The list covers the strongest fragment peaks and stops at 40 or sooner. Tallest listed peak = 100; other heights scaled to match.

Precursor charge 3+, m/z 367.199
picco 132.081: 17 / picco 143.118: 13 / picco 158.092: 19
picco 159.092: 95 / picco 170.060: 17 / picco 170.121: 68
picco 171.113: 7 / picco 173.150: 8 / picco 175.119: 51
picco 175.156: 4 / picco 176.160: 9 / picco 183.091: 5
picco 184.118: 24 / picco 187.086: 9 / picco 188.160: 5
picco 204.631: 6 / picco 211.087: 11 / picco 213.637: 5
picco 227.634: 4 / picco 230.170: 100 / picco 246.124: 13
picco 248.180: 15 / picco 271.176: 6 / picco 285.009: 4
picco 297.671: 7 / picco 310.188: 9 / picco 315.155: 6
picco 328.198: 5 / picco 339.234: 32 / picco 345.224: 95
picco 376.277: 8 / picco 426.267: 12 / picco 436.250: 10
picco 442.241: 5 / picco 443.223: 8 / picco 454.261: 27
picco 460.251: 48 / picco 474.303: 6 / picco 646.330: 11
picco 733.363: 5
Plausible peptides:
#1 [TMT6plex]-HSWDGLR - 0.99
Chemical formula: C46[13C]4H75N14[15N]O13; Monoisotopic mass: 1098.5773 Da; Intensity explained: 72%; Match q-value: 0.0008; Protein match: Dipeptidyl peptidase 9 (DPP9, Q86TI2); Taxon: Homo sapiens; Precursor neutral mass: 1098.575 Da; Order taken from the database: G5-L6
Ion assignments:
143.12 → GL-CO internal
158.09 → y1-NH3
159.09 → imm W
171.11 → GL internal
175.12 → y1
184.12 → b1²⁺
227.63 → b2²⁺
230.17 → intact tag
271.18 → y2-NH3
315.16 → y5-NH3²⁺
328.20 → y3-NH3
339.23 → a1
345.22 → y3
426.27 → a2
436.25 → b2-H2O
442.24 → y4-H2O
443.22 → y4-NH3
454.26 → b2
460.25 → y4
646.33 → y5
733.36 → y6

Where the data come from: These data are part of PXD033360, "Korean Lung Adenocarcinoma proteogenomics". Organism: Homo sapiens. Recorded for this sample: material: lung tissue; clinical group: never-smoker lung adenocarcinoma without EGFR or ALK alteration; extract: tryptic peptides, high-pH reversed-phase fraction, global proteome; fraction: 10. Digestion of the proteins employed trypsin. Which instrument and fragmentation? Q Exactive and HCD.